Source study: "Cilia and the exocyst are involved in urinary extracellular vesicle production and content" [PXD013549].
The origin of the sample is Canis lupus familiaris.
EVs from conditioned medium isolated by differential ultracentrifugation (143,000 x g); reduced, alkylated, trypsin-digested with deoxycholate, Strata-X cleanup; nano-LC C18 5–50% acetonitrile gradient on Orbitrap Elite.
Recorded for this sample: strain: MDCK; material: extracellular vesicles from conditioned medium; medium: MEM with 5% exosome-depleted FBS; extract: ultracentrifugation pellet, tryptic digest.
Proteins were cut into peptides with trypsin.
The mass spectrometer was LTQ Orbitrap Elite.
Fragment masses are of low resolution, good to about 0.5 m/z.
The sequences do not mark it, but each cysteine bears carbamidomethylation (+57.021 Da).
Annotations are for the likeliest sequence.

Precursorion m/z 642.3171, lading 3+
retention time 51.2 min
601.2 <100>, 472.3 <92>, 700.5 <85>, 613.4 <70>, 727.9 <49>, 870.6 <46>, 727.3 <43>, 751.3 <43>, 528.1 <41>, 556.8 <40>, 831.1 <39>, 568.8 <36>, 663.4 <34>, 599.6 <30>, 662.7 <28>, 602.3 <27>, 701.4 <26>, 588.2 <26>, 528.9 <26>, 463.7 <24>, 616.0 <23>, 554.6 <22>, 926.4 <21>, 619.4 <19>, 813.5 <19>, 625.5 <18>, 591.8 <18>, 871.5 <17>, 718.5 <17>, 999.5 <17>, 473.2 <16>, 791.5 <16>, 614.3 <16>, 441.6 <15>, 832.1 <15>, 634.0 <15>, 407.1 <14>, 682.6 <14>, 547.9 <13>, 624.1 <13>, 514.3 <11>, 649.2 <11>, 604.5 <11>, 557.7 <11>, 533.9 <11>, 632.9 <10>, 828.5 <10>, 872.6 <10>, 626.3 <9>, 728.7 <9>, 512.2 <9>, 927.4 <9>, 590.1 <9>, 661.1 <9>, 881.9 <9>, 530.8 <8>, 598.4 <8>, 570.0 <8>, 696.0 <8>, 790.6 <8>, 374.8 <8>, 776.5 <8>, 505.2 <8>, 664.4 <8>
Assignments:
472.3,y4+
601.2,y5+
700.5,y6+
813.5,y7+
870.6,y8+
999.5,y9+
568.8,y10++
632.9,y11++
682.6,y12++
751.3,y13++
831.1,y14++
926.4,b7+
528.1,b8++
556.8,b9++
613.4,b10++
727.3,b12++
407.1,b3-H2O+
473.2,y4+ isotope
602.3,y5+ isotope
701.4,y6+ isotope
871.5,y8+ isotope
927.4,b7+ isotope
Sequence: YTCHVQHEGLVEPVTR
How sure: 99%
Modifications: only the fixed ones
Elemental formula: C83H129N25O26S
Calculated monoisotopic mass: 1923.9261 Da
Mass error: +1.7 ppm
Explained intensity: 56%
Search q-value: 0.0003
Residues the ladder does not order: Y1-T2, P13-R16